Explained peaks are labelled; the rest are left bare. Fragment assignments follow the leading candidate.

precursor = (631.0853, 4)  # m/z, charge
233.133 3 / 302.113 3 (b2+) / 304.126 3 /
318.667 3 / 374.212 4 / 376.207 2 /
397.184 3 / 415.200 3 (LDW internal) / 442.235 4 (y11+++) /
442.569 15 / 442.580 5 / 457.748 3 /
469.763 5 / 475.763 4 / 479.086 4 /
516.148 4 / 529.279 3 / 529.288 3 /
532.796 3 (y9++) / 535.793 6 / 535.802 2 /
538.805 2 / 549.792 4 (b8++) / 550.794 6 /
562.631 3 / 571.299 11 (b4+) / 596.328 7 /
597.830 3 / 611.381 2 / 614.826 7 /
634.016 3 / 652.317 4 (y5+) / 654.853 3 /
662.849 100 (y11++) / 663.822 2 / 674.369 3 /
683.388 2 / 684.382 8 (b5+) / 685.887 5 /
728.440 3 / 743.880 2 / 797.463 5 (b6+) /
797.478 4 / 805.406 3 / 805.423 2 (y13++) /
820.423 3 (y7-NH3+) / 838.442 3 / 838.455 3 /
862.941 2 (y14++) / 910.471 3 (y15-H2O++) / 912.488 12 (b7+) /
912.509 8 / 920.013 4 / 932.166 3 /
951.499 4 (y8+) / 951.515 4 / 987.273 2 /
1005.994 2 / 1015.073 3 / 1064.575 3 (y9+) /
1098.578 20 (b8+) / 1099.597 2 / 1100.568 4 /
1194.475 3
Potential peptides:
  DWRLILDWVPYINGKFKKDD [firm, 99%]
Mods: none; Chemical formula: C120H177N29O31; Monoisotopic mass: 2520.3165 Da; Mass error: -1.8 ppm; Intensity explained: 53%; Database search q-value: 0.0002; From protein: Cytochrome b-c1 complex subunit 10 (Uqcr11, Q9CPX8); Location: 37-56; Taxon: Mus musculus; Measured neutral mass: 2520.312 Da; Stretches of unproven order: D1-W2, R3-L4, P10-Y11, N13-K15, F16-D20

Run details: Species of origin: Mus musculus. Sample conditions: material: liver; extract: endogenous peptide extract. Sample preparation did not include digestion with a protease. Acquisition was done on timsTOF HT.